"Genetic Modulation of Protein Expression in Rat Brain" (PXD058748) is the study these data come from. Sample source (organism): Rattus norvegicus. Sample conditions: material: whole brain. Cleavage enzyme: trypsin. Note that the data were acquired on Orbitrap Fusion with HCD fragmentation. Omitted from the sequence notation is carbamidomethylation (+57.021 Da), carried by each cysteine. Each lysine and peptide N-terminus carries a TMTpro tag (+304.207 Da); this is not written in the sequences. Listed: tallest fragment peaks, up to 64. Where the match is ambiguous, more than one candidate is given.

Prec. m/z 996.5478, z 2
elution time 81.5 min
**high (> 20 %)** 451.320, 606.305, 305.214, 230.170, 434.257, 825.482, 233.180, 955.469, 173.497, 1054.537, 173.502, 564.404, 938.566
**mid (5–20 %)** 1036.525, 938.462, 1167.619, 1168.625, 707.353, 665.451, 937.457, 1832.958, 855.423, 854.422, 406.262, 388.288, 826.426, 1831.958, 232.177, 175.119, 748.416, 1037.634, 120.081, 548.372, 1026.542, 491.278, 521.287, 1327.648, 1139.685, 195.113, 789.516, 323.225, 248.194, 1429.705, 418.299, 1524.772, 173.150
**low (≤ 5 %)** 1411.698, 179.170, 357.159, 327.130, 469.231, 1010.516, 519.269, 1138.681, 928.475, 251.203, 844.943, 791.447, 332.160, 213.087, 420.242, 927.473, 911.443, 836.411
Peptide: EGDTFTVICTIK, 99%
Modifications: only the fixed ones; Molecular formula: C76[13C]14H148N16[15N]4O27S; Explained intensity: 66%; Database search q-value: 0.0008; Source protein: Mast/stem cell growth factor receptor (Kit, Q63116); Measured neutral mass: 1991.081 Da; Order not fixed by the main ion series: none
Assignments: 451.320: y1, 564.404: y2, 665.451: y3, 825.482: y4, 938.566: y5, 1037.634: y6, 1138.681: y7, 434.257: b1, 491.278: b2, 606.305: b3, 707.353: b4, 854.422: b5, 955.469: b6, 1054.537: b7, 1167.619: b8, 1327.648: b9, 836.411: b5-18, 937.457: b6-18, 1036.525: b7-18, 406.262: a1, 826.426: a5, 927.473: a6, 1026.542: a7, 120.081: immonium F, 305.214: intact tag, 855.423: b5 iso1, 928.475: a6 iso1, 938.462: b6-18 iso1, 1139.685: y7 iso1, 1168.625: b8 iso1